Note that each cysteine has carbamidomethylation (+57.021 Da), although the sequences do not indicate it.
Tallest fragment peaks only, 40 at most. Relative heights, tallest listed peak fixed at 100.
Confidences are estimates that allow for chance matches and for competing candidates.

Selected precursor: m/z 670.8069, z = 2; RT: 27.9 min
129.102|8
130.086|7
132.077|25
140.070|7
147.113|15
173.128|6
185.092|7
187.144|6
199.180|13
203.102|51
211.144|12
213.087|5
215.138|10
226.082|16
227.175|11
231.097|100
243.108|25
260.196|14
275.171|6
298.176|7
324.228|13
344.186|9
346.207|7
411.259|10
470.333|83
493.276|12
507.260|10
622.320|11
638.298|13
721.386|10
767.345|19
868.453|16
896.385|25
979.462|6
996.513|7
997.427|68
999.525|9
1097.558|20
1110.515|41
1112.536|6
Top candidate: TEITEEMCSIK (prob. 99%)
Modifications: only the fixed ones
Chemical formula: C54H93N13O22S2
Mass error: -0.5 ppm
Backbone bonds with an ion: 8 of 10
From protein: Flavin-containing monooxygenase (NEZAVI_LOCUS5533, A0A9P0H417)
Precursor neutral mass: 1339.599 Da
Order not fixed by the main ion series: T1-E2, C8-S9
Assignments:
129.102 → y1-H2O
130.086 → y1-NH3
147.113 → y1
187.144 → IT-CO internal
203.102 → a2
213.087 → b2-H2O
215.138 → IT internal
231.097 → b2
260.196 → y2
344.186 → b3
507.260 → y4
638.298 → y5
767.345 → y6
896.385 → y7
997.427 → y8
1110.515 → y9

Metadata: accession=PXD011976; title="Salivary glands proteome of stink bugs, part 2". The sample is from Nezara viridula. Sample details: material: salivary glands; sex and stage: mature female; extract: soluble protein extract, trypsin digest. Digestion protease: trypsin. The mass spectrometer was Q Exactive Plus.